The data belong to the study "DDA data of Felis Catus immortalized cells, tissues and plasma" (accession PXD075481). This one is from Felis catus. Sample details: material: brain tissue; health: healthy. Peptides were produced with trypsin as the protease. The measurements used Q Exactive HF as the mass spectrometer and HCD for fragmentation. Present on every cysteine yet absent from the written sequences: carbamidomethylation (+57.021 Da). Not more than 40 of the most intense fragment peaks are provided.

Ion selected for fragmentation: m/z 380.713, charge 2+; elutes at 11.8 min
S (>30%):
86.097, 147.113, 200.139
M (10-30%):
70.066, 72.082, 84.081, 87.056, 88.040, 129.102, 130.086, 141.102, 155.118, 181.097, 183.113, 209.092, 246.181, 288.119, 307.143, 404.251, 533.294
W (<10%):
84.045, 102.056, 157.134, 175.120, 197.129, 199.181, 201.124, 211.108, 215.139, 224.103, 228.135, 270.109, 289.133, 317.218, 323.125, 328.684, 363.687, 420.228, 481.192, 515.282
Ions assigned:
m/z 147.113: y1
m/z 246.181: y2
m/z 317.218: y3
m/z 404.251: y4
m/z 533.294: y5
m/z 228.135: b2
m/z 129.102: y1-H2O
m/z 130.086: y1-NH3
m/z 515.282: y5-H2O
m/z 211.108: b2-NH3
m/z 87.056: a1
m/z 200.139: a2
m/z 270.109: int ESA-H2O
m/z 288.119: int ESA
m/z 72.082: imm(V)
m/z 84.045: imm(E-H2O)
m/z 84.081: imm(K-NH3)
m/z 86.097: imm(L/I)
m/z 102.056: imm(E)
Best hit: NLESAVK
Reliability: 99%
Calculated mass: 759.4127 Da
Bonds covered: 5 of 6
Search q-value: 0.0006
Protein match: Nck-associated protein 1 (NCKAP1, A0ABI7Z1X5)
Location: 58-64
Taxon: Felis catus